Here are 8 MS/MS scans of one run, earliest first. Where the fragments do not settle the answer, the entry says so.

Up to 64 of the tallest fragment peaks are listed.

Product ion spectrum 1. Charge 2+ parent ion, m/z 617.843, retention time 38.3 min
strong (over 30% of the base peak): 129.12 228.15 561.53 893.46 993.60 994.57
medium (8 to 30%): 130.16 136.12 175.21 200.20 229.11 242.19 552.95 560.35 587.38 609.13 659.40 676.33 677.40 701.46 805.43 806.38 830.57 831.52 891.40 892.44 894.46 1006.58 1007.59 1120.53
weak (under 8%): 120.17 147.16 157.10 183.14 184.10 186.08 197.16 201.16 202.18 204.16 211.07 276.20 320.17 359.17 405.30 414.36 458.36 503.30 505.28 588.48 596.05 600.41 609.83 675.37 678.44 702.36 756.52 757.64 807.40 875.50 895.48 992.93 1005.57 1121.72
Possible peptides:
1) KGGPGSTLSFVGK 0.70
Assigned peaks:
120.17: imm. F
129.12: y1-H2O
147.16: y1
204.16: y2
609.13: precursor-H2O++

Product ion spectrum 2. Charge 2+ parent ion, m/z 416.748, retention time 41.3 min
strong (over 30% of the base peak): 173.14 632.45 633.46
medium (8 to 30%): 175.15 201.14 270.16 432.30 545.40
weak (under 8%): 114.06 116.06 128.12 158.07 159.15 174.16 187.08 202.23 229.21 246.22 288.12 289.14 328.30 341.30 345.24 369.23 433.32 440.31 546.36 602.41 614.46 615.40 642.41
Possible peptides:
1) SISISVAR 0.95
Assigned peaks:
173.14: a2
175.15: y1
201.14: b2
229.21: y2-NH3
246.22: y2
270.16: b3-H2O
288.12: b3
345.24: y3
432.30: y4
433.32: y4 13C
545.40: y5
546.36: y5 13C
614.46: y6-H2O
615.40: y6-NH3
632.45: y6
633.46: y6 13C

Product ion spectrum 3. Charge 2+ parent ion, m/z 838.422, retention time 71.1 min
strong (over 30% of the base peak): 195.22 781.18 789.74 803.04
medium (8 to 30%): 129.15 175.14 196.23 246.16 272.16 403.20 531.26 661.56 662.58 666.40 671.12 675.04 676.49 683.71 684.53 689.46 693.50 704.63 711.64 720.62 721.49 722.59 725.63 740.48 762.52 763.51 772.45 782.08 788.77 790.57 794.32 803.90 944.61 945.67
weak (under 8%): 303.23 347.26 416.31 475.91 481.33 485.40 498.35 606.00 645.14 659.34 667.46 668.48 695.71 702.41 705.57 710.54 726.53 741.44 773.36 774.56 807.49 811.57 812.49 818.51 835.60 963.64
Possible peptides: not identified

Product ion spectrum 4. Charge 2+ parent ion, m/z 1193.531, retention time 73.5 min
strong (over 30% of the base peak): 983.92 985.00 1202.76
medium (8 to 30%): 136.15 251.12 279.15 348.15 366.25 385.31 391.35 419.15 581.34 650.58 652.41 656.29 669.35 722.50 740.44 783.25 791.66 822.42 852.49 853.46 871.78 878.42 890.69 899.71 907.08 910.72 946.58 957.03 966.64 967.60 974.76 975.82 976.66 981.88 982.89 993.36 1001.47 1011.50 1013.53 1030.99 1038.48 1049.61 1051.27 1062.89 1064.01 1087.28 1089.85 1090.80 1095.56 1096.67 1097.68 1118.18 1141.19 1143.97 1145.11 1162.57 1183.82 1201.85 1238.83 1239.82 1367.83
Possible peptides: unassigned

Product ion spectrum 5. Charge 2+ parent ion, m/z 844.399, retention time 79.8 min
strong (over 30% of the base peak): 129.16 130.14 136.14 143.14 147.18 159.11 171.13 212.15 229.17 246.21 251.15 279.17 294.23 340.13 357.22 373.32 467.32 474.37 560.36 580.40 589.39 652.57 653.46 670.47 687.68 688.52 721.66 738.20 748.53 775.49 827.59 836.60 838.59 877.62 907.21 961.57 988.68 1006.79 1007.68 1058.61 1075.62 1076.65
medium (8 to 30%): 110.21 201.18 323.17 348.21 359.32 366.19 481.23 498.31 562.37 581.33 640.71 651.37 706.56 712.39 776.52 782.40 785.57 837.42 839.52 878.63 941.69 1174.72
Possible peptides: unassigned

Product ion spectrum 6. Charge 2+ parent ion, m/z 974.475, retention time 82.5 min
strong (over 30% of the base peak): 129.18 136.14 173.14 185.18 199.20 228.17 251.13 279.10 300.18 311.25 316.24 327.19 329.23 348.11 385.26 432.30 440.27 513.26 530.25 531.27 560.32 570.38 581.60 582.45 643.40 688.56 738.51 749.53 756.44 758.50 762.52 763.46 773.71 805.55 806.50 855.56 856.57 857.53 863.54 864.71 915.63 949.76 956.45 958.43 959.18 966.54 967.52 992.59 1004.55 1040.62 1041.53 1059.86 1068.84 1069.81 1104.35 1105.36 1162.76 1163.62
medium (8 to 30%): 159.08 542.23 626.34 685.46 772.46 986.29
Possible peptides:
1) TVDSQGPTPVCTPTFLER 0.90
Assigned peaks:
173.14: a2
316.24: b3
385.26: b4-H2O
513.26: b5-H2O
685.46: b7
762.52: y6
763.46: y6 13C
863.54: y7
966.54: y8
967.52: y8 13C
1162.76: y10
1163.62: y10 13C

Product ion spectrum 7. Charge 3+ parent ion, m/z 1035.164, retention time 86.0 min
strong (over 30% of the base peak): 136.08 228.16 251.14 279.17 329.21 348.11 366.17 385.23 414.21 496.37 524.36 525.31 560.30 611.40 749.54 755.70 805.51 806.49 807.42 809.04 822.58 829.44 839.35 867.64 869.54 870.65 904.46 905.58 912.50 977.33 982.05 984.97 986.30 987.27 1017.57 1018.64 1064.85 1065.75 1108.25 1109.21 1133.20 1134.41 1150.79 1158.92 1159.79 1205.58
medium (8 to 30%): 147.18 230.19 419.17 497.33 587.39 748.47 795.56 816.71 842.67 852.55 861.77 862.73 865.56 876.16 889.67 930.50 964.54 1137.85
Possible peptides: no peptide assigned

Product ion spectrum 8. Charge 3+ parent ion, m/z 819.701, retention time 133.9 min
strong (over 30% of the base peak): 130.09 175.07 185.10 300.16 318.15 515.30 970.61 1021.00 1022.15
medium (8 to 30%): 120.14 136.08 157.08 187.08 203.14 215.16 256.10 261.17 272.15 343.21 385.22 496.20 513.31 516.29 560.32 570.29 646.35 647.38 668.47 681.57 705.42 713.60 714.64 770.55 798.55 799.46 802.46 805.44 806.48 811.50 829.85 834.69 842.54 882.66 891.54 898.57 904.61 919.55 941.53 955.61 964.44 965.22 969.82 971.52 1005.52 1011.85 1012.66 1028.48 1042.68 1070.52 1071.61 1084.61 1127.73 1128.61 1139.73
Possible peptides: no peptide assigned

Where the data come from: In terms of species, the sample is from Homo sapiens. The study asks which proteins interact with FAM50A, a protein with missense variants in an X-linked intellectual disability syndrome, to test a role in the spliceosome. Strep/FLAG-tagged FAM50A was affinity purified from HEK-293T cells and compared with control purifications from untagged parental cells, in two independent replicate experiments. Sample details: strain: HEK-293T/17; material: cells, whole-cell extract; extract: streptavidin affinity purification, on-bead tryptic digest. Proteolytic enzyme: trypsin. Instrument: Orbitrap Fusion (fragmentation by HCD). The fragment scans are low resolution (about ±0.5 m/z).